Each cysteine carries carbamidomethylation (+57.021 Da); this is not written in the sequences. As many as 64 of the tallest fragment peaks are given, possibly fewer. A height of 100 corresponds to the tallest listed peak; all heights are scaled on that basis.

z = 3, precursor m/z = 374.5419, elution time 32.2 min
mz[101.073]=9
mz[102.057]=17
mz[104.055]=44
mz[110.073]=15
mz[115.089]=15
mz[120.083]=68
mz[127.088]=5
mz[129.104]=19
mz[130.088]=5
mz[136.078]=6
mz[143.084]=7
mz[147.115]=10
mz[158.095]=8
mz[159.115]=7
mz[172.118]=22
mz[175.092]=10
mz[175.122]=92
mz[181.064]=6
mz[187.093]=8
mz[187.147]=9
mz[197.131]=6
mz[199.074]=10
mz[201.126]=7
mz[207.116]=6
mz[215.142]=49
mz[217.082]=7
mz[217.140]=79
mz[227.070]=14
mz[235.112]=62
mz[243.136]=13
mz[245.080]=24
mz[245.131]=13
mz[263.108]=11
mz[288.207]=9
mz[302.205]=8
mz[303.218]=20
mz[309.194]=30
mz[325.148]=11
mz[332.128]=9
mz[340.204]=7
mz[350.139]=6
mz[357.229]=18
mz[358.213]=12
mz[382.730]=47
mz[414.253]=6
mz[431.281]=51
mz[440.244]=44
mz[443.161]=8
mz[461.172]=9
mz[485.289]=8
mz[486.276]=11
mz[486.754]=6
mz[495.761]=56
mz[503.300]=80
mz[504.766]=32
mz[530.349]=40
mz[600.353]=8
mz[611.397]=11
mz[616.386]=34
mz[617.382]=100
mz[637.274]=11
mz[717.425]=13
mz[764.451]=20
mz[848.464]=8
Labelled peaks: y5 617.382, y1 175.122, immonium F 120.083, internal FS 235.112, y8-H2O^2 495.761, y3 431.281, a2 215.142, y6^2 382.730, y7^2 440.244, y4 530.349, y8^2 504.766, y5^2 309.194, internal ED 245.080, y2 303.218, y6 764.451, immonium E 102.057, internal ED-H2O 227.070, b2 243.136, internal DF 263.108, internal DFS-H2O 332.128, immonium Q 101.073, y1-NH3 158.095, y5-NH3 600.353, internal FS-CO 207.116, y3-NH3 414.253, internal DFS 350.139
Candidates, best first:
#1 LEDFSVQKR 0.99
Modified residues: none | Elemental formula: C49H80N14O16 | Calculated mass: 1120.5877 Da | Matched intensity: 59% | Observed mass: 1120.604 Da | Residues whose order the peaks leave open: none

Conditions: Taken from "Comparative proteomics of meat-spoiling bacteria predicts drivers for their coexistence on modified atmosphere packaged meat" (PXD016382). Recorded for this sample: material: bacterial cells; medium: meat simulation medium; time: exponential growth phase. Proteins were digested with trypsin. Instrument: Q Exactive HF-X (fragmentation by HCD).